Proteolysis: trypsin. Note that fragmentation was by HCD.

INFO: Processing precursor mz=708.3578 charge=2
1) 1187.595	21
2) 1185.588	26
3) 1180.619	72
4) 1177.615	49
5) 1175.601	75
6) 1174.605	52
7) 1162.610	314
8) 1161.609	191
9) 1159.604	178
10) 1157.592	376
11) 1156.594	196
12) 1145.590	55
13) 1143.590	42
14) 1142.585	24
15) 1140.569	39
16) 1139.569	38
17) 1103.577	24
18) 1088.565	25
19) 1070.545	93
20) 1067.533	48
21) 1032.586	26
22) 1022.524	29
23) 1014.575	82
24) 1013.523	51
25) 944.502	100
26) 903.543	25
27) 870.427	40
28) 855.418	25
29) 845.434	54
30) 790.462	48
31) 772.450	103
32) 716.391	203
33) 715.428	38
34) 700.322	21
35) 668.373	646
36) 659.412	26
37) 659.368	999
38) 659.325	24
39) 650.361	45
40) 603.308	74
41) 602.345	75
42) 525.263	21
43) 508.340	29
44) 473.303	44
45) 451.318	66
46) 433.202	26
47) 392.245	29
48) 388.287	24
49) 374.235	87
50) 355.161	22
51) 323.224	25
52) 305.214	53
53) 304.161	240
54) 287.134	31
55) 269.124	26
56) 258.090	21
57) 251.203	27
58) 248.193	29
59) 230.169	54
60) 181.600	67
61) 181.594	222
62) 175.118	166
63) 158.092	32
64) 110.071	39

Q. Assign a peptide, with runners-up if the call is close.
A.
- [+304.2071]-S[+79.9663]VELGLEER, probability 99%

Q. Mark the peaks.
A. 175.118 -> y1, 304.161 -> y2, 433.202 -> y3, 603.308 -> y5, 716.391 -> y6, 845.434 -> y7, 944.502 -> y8, 700.322 -> b3, 870.427 -> b5, 158.092 -> y1-17, 287.134 -> y2-17, 473.303 -> b2-98, 602.345 -> b3-98, 715.428 -> b4-98, 772.450 -> b5-98, 1014.575 -> b7-98, 659.368 -> prec-98^2, 305.214 -> tag ion